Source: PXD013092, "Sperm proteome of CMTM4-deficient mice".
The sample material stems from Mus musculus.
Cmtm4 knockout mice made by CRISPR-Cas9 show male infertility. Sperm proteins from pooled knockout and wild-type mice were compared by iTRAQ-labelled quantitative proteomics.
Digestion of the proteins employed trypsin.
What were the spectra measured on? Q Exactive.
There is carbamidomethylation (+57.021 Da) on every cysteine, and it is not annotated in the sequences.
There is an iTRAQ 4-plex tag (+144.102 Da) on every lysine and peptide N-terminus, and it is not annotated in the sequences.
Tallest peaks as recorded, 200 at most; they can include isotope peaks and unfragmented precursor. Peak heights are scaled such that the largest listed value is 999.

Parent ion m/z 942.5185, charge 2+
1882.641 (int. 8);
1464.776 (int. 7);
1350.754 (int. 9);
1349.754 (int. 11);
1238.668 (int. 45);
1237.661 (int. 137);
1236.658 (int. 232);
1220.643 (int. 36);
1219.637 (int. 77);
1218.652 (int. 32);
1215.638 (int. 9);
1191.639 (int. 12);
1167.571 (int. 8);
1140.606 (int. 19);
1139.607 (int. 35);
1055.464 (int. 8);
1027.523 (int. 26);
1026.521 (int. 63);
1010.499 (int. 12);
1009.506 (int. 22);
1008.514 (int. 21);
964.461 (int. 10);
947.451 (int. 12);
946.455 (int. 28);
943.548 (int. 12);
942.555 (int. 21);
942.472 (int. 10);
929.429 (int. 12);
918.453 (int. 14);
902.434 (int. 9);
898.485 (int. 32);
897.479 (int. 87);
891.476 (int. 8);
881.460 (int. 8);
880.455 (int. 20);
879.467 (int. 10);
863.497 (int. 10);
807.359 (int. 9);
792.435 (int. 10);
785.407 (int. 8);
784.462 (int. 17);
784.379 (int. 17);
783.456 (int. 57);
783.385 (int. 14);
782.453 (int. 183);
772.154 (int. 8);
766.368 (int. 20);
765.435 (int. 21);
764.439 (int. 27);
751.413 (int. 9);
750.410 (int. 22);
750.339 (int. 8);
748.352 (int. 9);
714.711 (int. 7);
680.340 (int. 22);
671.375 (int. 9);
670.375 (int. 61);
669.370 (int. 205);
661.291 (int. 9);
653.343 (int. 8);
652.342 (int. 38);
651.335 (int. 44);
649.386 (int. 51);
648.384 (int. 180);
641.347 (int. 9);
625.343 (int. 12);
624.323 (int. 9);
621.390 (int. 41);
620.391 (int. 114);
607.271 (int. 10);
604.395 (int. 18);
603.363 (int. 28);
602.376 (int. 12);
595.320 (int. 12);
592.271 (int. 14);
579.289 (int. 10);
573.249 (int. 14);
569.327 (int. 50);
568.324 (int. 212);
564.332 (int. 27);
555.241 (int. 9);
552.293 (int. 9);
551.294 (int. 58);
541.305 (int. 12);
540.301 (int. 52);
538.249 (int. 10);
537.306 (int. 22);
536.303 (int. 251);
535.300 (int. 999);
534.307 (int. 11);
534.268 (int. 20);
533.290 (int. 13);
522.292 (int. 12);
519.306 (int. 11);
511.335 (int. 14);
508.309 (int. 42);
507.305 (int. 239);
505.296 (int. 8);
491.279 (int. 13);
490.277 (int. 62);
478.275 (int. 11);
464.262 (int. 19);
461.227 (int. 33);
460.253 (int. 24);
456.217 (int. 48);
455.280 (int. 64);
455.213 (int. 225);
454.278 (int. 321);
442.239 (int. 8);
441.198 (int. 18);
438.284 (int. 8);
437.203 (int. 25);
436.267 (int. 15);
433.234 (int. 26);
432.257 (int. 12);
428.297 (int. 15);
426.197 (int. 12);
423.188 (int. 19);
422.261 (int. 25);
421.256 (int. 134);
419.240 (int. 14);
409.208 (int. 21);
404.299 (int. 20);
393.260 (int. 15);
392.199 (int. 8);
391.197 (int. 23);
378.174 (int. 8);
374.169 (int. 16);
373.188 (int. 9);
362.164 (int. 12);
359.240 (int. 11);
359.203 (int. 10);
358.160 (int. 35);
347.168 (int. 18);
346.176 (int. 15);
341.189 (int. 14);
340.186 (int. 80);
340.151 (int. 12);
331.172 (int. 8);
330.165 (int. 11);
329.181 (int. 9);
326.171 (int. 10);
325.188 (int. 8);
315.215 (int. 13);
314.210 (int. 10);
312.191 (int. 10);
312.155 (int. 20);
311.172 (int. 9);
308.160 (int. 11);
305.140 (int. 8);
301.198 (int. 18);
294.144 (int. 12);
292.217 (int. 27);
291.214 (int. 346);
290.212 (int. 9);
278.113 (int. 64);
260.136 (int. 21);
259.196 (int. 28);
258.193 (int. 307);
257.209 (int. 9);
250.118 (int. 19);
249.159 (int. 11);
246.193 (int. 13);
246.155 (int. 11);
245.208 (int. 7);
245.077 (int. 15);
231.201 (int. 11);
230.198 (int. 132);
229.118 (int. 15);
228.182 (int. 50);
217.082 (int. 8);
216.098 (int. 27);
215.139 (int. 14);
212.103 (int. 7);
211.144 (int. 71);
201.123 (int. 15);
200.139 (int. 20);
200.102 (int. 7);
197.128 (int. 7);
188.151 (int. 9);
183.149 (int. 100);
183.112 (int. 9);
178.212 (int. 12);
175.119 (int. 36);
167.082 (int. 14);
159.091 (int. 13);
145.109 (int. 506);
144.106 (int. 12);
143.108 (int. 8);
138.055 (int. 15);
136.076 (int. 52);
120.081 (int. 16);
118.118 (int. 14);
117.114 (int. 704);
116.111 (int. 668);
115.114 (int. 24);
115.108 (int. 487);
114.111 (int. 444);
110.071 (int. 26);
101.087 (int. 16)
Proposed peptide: IYNIPLEDLTNYK, probability 0.99
Molecular formula: C82[13C]6H138N18[15N]2O25; Calculated mass: 1883.0284 Da; Mass error: -3.2 ppm; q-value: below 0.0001; Protein: Stabilizer of axonemal microtubules 1 (Saxo1, B1AXP3); Measured neutral mass: 1883.022 Da; Stretches of unproven order: none
Fragment assignments: reporter ion 114.111, reporter ion 115.108, reporter ion 115.114, reporter ion 116.111, reporter ion 117.114, reporter ion 13C 118.118, immonium Y 136.076, whole tag 145.109, IP-CO internal 183.149, LT-H2O internal 197.128, DL-CO internal 201.123, IP internal 211.144, LT internal 215.139, TN internal 216.098, ED-CO internal 217.082, DL internal 229.118, a1+ 230.198, a1+ 13C 231.201, ED internal 245.077, YN-CO internal 250.118, b1+ 258.193, b1+ 13C 259.196, YN internal 278.113, y1+ 291.214, y1+ 13C 292.217, LTN-H2O internal 311.172, DLT-H2O internal 312.155, NIP internal 325.188, LTN internal 329.181, DLT internal 330.165, LED-H2O internal 340.151, PLE internal 340.186, PLE internal 13C 341.189, LED internal 358.160, YNI internal 391.197, YNI internal 13C 392.199, a2+ 393.260, b2+ 421.256, b2+ 13C 422.261, y2-H2O+ 436.267, y2+ 454.278, PLED internal 455.213, y2+ 13C 455.280, PLED internal 13C 456.217, a3+ 507.305, a3+ 13C 508.309, b3+ 535.300, b3+ 13C 536.303, b3+ 13C2 537.306, y3-NH3+ 551.294, y3-NH3+ 13C 552.293, y3+ 568.324, y3+ 13C 569.327, a4+ 620.391, a4+ 13C 621.390, b4+ 648.384, b4+ 13C 649.386, y4+ 669.370, y4+ 13C 670.375, y4+ 13C2 671.375, y5-H2O+ 764.439, y5+ 782.453, y5+ 13C 783.456, y5+ 13C2 784.462, y6-H2O+ 879.467, y6-NH3+ 880.455, y6-NH3+ 13C 881.460, y6+ 897.479, y6+ 13C 898.485, y7-H2O+ 1008.514, y7+ 1026.521, y7+ 13C 1027.523, y8+ 1139.607, y8+ 13C 1140.606, y9-H2O+ 1218.652, y9-NH3+ 1219.637, y9-NH3+ 13C 1220.643, y9+ 1236.658, y9+ 13C 1237.661, y9+ 13C2 1238.668, y10+ 1349.754, y10+ 13C 1350.754